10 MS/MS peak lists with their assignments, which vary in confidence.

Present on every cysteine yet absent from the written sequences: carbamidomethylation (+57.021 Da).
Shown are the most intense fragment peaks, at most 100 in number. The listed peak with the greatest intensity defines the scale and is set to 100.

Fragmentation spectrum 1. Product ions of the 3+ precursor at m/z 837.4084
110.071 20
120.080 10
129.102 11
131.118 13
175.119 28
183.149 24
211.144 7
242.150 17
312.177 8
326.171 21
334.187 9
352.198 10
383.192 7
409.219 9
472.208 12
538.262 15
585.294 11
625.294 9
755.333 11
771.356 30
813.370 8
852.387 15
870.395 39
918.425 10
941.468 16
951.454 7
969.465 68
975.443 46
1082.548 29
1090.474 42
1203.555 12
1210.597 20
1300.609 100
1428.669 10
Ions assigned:
y1 175.12
y2 312.18
y3 472.21
y4 585.29
y6 771.36
y7 918.43
y8 975.44
y9 1090.47
y10 1203.56
y11 1300.61
y12 1428.67
b3 352.20
b4 409.22
b5 538.26
b6 625.29
b8 813.37
b9 870.40
b10 969.47
b11 1082.55
b12 1210.60
b3-H2O 334.19
b9-H2O 852.39
b10-H2O 951.45
a10 941.47
internal-PL-CO 183.15
internal-PL 211.14
internal-LQ 242.15
internal-PLD 326.17
internal-PLDG 383.19
immonium H 110.07
immonium F 120.08
Top candidate: LTHGESSTGVLQPLDGFGELCHR 0.99
Mass error: +0.6 ppm
Protein: Alanine--glyoxylate aminotransferase (AGXT, P21549)
Residues: 153-175
Species: Homo sapiens
Order not shown by the fragments: L1-H3, S7-T8, G18-E19

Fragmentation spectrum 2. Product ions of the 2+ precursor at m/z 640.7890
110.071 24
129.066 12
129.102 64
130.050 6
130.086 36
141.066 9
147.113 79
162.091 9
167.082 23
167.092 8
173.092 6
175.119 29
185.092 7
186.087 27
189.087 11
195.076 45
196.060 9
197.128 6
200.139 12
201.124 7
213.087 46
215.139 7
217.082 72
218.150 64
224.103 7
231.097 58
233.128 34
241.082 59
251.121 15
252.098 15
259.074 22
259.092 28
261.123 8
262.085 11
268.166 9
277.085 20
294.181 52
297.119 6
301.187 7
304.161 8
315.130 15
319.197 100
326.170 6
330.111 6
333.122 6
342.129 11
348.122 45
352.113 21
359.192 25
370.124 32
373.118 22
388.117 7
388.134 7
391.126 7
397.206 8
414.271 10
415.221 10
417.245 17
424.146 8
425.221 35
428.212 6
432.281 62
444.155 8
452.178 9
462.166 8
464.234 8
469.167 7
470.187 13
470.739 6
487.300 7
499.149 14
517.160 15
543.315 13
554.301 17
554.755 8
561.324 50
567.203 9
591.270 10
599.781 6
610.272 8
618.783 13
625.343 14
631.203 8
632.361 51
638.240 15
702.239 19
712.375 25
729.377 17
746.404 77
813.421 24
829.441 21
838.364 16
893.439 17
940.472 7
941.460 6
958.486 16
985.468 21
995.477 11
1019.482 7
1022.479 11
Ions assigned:
y1 147.11
y2 218.15
y3 319.20
y4 432.28
y5 561.32
y6 632.36
y7 746.40
y8 893.44
y9 1022.48
b2 259.09
b3 388.13
y1-H2O 129.10
y1-NH3 130.09
y2-H2O 200.14
y2-NH3 201.12
y3-H2O 301.19
y4-H2O 414.27
y5-H2O 543.32
y7-NH3 729.38
y8-CH4SO 829.44
y9-CH4SO 958.49
b2-H2O 241.08
b3-H2O 370.12
b4-H2O 517.16
b5-H2O 631.20
b6-H2O 702.24
a2 231.10
internal-TA 173.09
internal-NA 186.09
internal-LT-H2O 197.13
internal-LT 215.14
internal-EM[+15.9949]-H2O 259.07
internal-M[+15.9949]N 262.09
internal-EM[+15.9949] 277.09
internal-NAE-H2O 297.12
internal-NAE 315.13
internal-M[+15.9949]NA 333.12
internal-EM[+15.9949]N-H2O 373.12
internal-EM[+15.9949]N 391.13
internal-AELT 415.22
internal-NAEL 428.21
internal-EM[+15.9949]NA 462.17
Top candidate: EEEM[+15.9949]NAELTAK 0.99
Mass error: +2.5 ppm
Order not shown by the fragments: none

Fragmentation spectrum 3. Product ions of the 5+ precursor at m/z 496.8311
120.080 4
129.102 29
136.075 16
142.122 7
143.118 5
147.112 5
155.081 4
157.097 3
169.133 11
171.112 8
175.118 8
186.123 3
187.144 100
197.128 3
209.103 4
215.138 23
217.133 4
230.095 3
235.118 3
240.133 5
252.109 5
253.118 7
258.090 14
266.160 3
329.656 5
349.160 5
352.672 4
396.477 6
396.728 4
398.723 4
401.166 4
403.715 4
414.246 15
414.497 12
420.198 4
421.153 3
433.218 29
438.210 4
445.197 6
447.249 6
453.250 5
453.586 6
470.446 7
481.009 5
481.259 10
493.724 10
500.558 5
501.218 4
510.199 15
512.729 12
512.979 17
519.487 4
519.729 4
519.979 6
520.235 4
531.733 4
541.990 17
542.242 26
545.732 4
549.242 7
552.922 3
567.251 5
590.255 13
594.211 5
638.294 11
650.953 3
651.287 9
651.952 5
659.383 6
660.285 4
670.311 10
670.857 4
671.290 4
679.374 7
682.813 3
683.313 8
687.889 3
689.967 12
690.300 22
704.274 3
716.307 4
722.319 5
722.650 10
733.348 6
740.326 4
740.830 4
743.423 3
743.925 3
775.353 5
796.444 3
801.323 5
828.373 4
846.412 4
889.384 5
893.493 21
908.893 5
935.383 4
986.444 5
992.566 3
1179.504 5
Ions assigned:
y2 253.12
y4 510.20
y5 638.29
y6 775.35
y7 935.38
y9 1179.50
y9^2 590.26
y11^2 682.81
y12^2 740.33
y15^2 908.89
y16^3 651.95
y18^3 689.97
y19^3 722.32
b2 215.14
b2-H2O 197.13
b9-H2O 846.41
a2 187.14
internal-GGH 252.11
internal-PGGH 349.16
internal-PGGHA 420.20
internal-PCY 421.15
internal-HDGK 438.21
internal-PGGHAE 549.24
internal-PFCHK 670.31
immonium F 120.08
immonium Y 136.08
y18^3 M+1 690.30
y19^3 M+1 722.65
y12^2 M+1 740.83
Top candidate: TLTPGGHAEHDGKPFCHKPCYA 0.99
Mass error: +1.2 ppm
Protein: Cysteine-rich protein 2 (CRIP2, P52943)
Residues: 38-59
Species: Homo sapiens
Order not shown by the fragments: T1-L2, A8-H10, G12-K13, P14-F15, P19-C20, Y21-A22

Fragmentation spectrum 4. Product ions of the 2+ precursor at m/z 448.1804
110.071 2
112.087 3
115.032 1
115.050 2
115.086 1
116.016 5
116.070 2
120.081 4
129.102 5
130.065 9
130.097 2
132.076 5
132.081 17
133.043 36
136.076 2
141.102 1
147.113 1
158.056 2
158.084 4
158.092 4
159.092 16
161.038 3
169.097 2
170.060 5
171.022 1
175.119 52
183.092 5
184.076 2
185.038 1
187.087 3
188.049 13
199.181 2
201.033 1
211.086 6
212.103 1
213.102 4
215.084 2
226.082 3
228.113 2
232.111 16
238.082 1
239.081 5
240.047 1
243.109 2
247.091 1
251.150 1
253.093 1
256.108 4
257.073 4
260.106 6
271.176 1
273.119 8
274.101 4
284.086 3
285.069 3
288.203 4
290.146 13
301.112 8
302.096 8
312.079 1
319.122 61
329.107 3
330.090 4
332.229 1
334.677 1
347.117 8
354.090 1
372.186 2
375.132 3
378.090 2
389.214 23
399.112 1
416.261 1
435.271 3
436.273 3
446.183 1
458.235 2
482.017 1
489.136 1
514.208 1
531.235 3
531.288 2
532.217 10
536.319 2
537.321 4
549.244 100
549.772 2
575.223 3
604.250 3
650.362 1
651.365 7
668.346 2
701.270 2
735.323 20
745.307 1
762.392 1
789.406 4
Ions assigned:
y1 175.12
y2 290.15
y3 389.21
y4 549.24
y5 735.32
b2 347.12
y1-NH3 158.09
y2-NH3 273.12
y3-NH3 372.19
y4-H2O 531.24
y4-NH3 532.22
b2-H2O 329.11
b3-H2O 489.14
a1 133.04
a2 319.12
internal-CV-CO 232.11
internal-CV 260.11
internal-CVD 375.13
internal-WCV 446.18
immonium R-NH3 112.09
immonium W 159.09
Top candidate: CWCVDR 0.99
Mass error: -1.6 ppm
Order not shown by the fragments: none

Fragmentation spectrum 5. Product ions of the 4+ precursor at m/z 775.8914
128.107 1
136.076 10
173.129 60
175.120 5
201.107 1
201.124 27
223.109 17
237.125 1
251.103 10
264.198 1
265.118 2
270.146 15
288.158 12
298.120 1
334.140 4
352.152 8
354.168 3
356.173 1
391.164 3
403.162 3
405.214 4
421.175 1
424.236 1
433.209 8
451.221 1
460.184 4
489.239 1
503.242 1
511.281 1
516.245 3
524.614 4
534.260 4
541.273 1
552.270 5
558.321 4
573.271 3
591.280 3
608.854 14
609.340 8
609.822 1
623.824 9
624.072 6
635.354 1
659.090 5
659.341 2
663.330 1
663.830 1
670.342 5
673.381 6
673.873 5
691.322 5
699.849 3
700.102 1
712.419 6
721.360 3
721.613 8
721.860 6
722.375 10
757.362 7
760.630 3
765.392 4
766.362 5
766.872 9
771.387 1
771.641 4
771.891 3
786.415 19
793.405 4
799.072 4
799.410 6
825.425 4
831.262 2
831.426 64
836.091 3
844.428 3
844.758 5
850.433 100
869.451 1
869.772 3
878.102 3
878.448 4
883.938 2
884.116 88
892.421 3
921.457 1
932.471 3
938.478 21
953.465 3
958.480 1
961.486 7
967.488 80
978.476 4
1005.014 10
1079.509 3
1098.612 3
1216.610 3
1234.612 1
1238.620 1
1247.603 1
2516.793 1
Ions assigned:
y1 175.12
y5 635.35
y9^2 558.32
y13^2 786.42
y13^3 524.61
y17^2 1005.01
y17^3 670.34
y18^3 722.38
y19^3 765.39
y20^3 799.07
y21^3 831.43
y22^3 850.43
y23^3 884.12
y24^3 938.48
y25^3 967.49
b2 201.12
b3 288.16
b4 451.22
b5 552.27
y9-NH3 1098.61
b3-H2O 270.15
b4-H2O 433.21
b5-H2O 534.26
b6-H2O 591.28
a2 173.13
p-H2O^4 771.39
p-NH3^4 771.64
internal-SY-CO 223.11
internal-YT-CO 237.13
internal-SY 251.10
internal-YT 265.12
internal-SYT-H2O 334.14
internal-SYT 352.15
immonium Y 136.08
p-NH3^4 M+1 771.89
y20^3 M+1 799.41
Top candidate: SISYTGPTERPPNEPEETPVQRPSLYR 0.99
Mass error: +3.3 ppm
Protein: Acylglycerol kinase, mitochondrial (AGK, Q53H12)
Residues: 251-277
Species: Homo sapiens
Order not shown by the fragments: S1-I2, P11-E14, P15-T18, P19-R22, P23-Y26

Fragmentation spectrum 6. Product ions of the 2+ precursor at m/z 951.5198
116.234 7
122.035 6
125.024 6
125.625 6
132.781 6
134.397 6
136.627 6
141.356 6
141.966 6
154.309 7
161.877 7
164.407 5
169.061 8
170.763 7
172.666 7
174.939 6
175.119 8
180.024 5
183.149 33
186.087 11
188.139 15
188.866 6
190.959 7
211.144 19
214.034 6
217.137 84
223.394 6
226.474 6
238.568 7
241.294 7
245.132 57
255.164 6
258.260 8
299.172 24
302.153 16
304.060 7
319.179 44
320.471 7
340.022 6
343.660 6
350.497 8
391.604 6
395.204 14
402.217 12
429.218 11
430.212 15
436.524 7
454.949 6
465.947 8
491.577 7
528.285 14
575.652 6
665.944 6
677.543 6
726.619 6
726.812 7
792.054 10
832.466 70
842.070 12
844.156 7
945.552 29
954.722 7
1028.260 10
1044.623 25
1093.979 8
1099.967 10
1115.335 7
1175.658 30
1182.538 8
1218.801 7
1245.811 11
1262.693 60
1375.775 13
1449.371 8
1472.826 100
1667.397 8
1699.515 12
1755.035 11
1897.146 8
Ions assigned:
y1 175.12
y3 395.20
y7 832.47
y8 945.55
y9 1044.62
y10 1175.66
y11 1262.69
y12 1375.78
y13 1472.83
b2 245.13
b3 302.15
b4 430.21
a2 217.14
a4 402.22
internal-PI-CO 183.15
internal-GQ 186.09
internal-PI 211.14
internal-LGQ 299.17
internal-PISM 429.22
internal-PISMV 528.29
Top candidate: MLGQPISMVLPQVIGYR 0.99
Mass error: -0.9 ppm
Protein: Cytoplasmic aconitate hydratase (ACO1, P21399)
Residues: 230-246
Species: Homo sapiens
Order not shown by the fragments: M1-L2, P11-I14, G15-Y16

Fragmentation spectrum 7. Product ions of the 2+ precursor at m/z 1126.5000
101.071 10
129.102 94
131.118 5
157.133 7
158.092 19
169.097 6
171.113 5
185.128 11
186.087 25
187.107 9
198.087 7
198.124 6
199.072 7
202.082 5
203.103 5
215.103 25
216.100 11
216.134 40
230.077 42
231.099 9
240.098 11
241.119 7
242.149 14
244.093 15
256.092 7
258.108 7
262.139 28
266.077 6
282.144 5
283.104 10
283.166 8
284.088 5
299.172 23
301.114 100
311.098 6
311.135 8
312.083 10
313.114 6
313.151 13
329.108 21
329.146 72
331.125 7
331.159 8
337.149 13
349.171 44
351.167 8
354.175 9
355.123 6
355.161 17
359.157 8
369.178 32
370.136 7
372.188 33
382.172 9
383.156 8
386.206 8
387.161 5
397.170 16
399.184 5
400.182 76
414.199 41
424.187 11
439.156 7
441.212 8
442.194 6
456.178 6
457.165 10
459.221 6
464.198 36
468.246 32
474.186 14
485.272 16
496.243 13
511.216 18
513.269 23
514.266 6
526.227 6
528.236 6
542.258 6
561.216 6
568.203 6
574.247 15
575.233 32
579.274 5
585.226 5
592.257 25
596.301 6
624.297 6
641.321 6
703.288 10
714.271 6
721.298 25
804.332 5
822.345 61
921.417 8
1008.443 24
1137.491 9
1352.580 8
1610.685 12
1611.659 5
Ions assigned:
y2 262.14
y3 349.17
y4 464.20
y5 592.26
y6 721.30
y7 822.35
y8 921.42
y9 1008.44
y10 1137.49
y12 1352.58
y15 1610.69
b2 215.10
b3 329.15
b4 400.18
b5 513.27
b6 641.32
y3-H2O 331.16
y5-H2O 574.25
y5-NH3 575.23
y6-H2O 703.29
y7-H2O 804.33
b3-H2O 311.14
b4-H2O 382.17
b4-NH3 383.16
b5-NH3 496.24
b6-NH3 624.30
a2 187.11
a4 372.19
a5 485.27
internal-NAL 299.17
internal-DNA 301.11
internal-QDS-H2O 313.11
internal-QDS 331.13
internal-TEQ 359.16
internal-LQSG 386.21
internal-QSGN 387.16
internal-DNAL 414.20
internal-QDSK 459.22
internal-TEQD 474.19
immonium Q 101.07
Top candidate: VDNALQSGNSQESVTEQDSKD at M+1 0.70 / VDNALQSGN[+0.9840]SQESVTEQDSKD 0.20
A deamidated peptide is hard to tell from a heavier isotope of the unmodified one.

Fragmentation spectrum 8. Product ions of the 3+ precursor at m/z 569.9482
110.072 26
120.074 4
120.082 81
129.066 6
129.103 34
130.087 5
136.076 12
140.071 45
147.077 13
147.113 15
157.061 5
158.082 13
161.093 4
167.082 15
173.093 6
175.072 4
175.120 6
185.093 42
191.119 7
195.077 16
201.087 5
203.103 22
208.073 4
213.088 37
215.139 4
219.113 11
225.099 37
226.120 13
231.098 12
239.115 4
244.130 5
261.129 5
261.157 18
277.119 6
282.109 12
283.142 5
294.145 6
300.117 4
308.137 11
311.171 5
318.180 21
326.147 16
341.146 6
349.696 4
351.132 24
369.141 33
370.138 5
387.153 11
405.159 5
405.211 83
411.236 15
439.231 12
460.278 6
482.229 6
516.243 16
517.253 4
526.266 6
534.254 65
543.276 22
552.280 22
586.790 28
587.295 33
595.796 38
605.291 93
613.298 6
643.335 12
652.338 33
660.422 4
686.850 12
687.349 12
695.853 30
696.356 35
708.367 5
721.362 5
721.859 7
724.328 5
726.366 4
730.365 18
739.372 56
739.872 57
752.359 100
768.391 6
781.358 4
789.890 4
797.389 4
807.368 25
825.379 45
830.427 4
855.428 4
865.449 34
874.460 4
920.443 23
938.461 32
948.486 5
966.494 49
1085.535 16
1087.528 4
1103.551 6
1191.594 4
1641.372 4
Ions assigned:
y1 147.11
y2 261.16
y3 318.18
y4 405.21
y5 534.25
y6 605.29
y7 752.36
y8 865.45
y9 966.49
y11^2 595.80
y12^2 652.34
y13^2 695.85
y14^2 739.37
y15^2 789.89
b2 231.10
b4 405.16
b10 1103.55
b10^2 552.28
b15^2 781.36
y1-H2O 129.10
y1-NH3 130.09
y2-NH3 244.13
y5-H2O 516.24
y6-H2O^2 294.15
y9-H2O 948.49
y11-H2O^2 586.79
y12-H2O^2 643.34
y13-H2O^2 686.85
y13-NH3^2 687.35
y14-H2O^2 730.37
b2-H2O 213.09
b3-H2O 300.12
b4-H2O 387.15
b8-H2O 825.38
b9-H2O 938.46
b10-H2O 1085.54
a2 203.10
internal-SS-CO 147.08
internal-SS-H2O 157.06
internal-AE-CO 173.09
internal-SS 175.07
internal-FA-CO 191.12
internal-AE 201.09
internal-TL 215.14
internal-FA 219.11
internal-SH 225.10
internal-HT 239.12
internal-SHT-H2O 308.14
internal-SHT 326.15
internal-LSHT 439.23
immonium H 110.07
immonium F 120.08
y11-H2O^2 M+1 587.30
y13^2 M+1 696.36
y14^2 M+1 739.87
Top candidate: ETSSLSHTLFAESGNK 0.99
Mass error: +6.8 ppm
Protein: Acylglycerol kinase, mitochondrial (AGK, Q53H12)
Residues: 156-171
Species: Homo sapiens
Order not shown by the fragments: S6-H7

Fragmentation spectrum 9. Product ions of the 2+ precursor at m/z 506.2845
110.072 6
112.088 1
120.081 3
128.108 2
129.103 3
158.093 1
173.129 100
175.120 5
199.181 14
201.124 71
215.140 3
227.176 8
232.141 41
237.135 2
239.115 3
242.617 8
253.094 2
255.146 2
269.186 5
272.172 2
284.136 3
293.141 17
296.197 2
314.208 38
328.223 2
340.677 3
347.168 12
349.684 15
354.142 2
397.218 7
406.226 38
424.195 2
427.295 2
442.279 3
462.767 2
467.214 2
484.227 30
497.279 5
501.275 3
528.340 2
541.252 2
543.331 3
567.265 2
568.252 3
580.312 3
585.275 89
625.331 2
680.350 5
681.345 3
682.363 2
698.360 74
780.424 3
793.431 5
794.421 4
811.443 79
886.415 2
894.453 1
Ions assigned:
y1 175.12
y2 232.14
y3 347.17
y4 484.23
y4^2 242.62
y5 585.28
y5^2 293.14
y6 698.36
y6^2 349.68
y7 811.44
y7^2 406.23
y8^2 462.77
b2 201.12
b3 314.21
b4 427.30
b5 528.34
b7 780.42
y1-NH3 158.09
y5-H2O 567.27
y5-NH3 568.25
y5-H2O^2 284.14
y6-H2O 680.35
y6-H2O^2 340.68
y7-H2O 793.43
y7-NH3 794.42
y7-H2O^2 397.22
b3-H2O 296.20
a2 173.13
p-H2O^2 497.28
internal-IL-CO 199.18
internal-LT 215.14
internal-IL 227.18
internal-TH 239.12
internal-HD 253.09
internal-LLT 328.22
internal-THD 354.14
immonium H 110.07
immonium R-NH3 112.09
Top candidate: SILLTHDGR 0.99
Mass error: +3.5 ppm
Protein: Serine/threonine-protein kinase PAK 4 (PAK4, O96013)
Residues: 445-453
Species: Homo sapiens
Order not shown by the fragments: none

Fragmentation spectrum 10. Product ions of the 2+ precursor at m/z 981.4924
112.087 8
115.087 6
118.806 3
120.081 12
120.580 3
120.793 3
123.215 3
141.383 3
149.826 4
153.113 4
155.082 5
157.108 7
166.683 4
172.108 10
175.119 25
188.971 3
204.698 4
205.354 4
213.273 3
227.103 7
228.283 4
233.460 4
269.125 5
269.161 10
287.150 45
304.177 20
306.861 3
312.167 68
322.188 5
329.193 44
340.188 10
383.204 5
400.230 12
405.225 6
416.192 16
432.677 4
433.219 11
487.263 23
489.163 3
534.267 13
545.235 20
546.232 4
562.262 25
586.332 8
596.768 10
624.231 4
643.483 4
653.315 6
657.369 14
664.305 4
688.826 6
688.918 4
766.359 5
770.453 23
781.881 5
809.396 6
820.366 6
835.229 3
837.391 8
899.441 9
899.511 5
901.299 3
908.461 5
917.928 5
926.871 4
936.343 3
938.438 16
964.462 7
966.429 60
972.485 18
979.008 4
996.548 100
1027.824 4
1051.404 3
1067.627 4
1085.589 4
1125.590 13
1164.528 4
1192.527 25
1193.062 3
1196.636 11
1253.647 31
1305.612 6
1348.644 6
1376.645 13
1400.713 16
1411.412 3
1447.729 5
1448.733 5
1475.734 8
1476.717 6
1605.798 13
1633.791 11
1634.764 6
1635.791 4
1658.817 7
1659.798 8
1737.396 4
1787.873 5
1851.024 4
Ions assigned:
y1 175.12
y3 329.19
y4 400.23
y5 487.26
y6 586.33
y7 657.37
y8 770.45
y10 996.55
y11 1125.59
y12 1196.64
y13 1253.65
y14 1400.71
y16 1658.82
b2 304.18
b3 433.22
b4 562.26
b6 766.36
b7 837.39
b8 966.43
b10 1192.53
b10^2 596.77
b11 1305.61
b11^2 653.32
b12 1376.65
b12^2 688.83
b13 1475.73
b14^2 781.88
b15 1633.79
b17 1787.87
y1-H2O 157.11
y3-NH3 312.17
y4-NH3 383.20
y17-NH3^2 899.44
b2-NH3 287.15
b3-NH3 416.19
b4-NH3 545.24
b7-NH3 820.37
a3 405.23
a4 534.27
a7 809.40
a8 938.44
a10 1164.53
a13 1447.73
a15 1605.80
p-H2O^2 972.49
internal-PG 155.08
internal-EP 227.10
internal-PEL 340.19
immonium R-NH3 112.09
immonium F 120.08
a13 M+1 1448.73
Top candidate: FREEFGAEPELAVSAPGR 0.99
Mass error: +3.0 ppm
Protein: Galactokinase (GALK1, P51570)
Residues: 20-37
Species: Homo sapiens
Order not shown by the fragments: F1-R2, P9-E10, P16-G17

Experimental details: The sample was prepared from Homo sapiens. The fragmentation method was HCD.